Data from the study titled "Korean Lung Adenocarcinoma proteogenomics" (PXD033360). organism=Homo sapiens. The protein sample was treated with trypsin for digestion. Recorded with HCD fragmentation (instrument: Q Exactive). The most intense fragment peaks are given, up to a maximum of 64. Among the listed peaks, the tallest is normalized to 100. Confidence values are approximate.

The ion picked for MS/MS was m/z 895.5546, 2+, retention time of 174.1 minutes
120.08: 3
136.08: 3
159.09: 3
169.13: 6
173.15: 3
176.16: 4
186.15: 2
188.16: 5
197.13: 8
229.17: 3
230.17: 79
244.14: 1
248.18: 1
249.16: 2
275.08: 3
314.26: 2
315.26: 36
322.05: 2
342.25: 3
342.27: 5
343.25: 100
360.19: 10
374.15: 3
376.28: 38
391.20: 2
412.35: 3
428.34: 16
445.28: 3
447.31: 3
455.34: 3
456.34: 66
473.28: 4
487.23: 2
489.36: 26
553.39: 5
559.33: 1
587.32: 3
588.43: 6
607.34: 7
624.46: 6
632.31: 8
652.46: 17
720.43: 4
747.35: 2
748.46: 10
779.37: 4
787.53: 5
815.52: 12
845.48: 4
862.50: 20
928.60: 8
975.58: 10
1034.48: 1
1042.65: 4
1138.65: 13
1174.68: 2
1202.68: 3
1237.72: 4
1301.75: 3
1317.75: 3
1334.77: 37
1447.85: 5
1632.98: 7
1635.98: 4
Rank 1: [TMT6plex]-LLPVYLNC[Carbamidomethyl]VLK[TMT6plex]
Confidence: 99%
Chemical formula: C79[13C]8H146N16[15N]2O19S; Precursor mass error: +0.3 ppm; Share of listed intensity explained: 86%; Backbone bonds with an ion: 10 of 10; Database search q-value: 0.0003; From protein: Protein transport protein Sec24C (SEC24C, P53992); Species: Homo sapiens; Neutral mass: 1789.095 Da
Labelled peaks: b1 at 343.25, cleaved tag at 230.17, b2 at 456.34, y1 at 376.28, y9 at 1334.77, a1 at 315.26, y2 at 489.36, y5 at 862.50, b4 at 652.46, a2 at 428.34, y7 at 1138.65, b5 at 815.52, internal-PVY at 360.19, y4 at 748.46, y6 at 975.58, internal-PV at 197.13, b6 at 928.60, y3 at 588.43, a4 at 624.46, internal-PV-CO at 169.13, a5 at 787.53, b3 at 553.39, y10 at 1447.85, internal-LPVY at 473.28, y8 at 1237.72, b7 at 1042.65, y5-NH3 at 845.48, internal-PVYLN at 587.32, b8 at 1202.68, b9 at 1301.75, internal-NC[Carbamidomethyl] at 275.08, y9-NH3 at 1317.75, imm Y at 136.08, internal-NC[Carbamidomethyl]V at 374.15, a8 at 1174.68, internal-LNC[Carbamidomethyl]V at 487.23, internal-YLN at 391.20